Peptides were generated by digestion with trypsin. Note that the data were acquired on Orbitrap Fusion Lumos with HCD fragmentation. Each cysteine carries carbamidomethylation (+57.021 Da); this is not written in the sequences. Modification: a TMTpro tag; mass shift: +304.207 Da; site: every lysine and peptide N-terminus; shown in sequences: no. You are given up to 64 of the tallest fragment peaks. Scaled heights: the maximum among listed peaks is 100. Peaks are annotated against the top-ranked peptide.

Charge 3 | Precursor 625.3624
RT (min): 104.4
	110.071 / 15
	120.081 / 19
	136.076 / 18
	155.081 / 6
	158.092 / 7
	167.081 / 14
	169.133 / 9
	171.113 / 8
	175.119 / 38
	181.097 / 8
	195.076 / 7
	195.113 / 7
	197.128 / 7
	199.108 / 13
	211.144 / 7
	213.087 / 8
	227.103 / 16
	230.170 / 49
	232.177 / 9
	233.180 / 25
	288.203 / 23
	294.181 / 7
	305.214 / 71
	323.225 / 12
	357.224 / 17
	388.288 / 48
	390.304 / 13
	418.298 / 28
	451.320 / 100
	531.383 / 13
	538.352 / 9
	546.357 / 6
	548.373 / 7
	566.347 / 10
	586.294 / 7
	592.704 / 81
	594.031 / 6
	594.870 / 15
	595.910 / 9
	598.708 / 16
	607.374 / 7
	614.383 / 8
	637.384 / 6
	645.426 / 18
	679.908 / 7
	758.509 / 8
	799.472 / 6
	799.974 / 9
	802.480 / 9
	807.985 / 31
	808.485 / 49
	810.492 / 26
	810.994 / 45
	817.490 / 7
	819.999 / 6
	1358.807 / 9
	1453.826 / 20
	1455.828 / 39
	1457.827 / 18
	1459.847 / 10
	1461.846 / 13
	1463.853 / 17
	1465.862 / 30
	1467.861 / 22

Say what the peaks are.
175.119 → y(1) +R
288.203 → y(2) +L
418.298 → b(1) +L
531.383 → b(2) +L
645.426 → b(3) +N
758.509 → b(4) +L
595.910 → b(5)++ +K
158.092 → y(1)-NH3
357.224 → y(3)-H3PO4
586.294 → y(5)-H3PO4
566.347 → y(7)-H3PO4++
1358.807 → y(9)-H3PO4
679.908 → y(9)-H3PO4++
390.304 → a(1)
592.704 → parent-H3PO4+++
305.214 → cleaved tag

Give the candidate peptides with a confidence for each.
LLNLKNDS(+79.97)LR
Probability correct: 0.99

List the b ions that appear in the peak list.
b1, b2, b3, b4 and b5.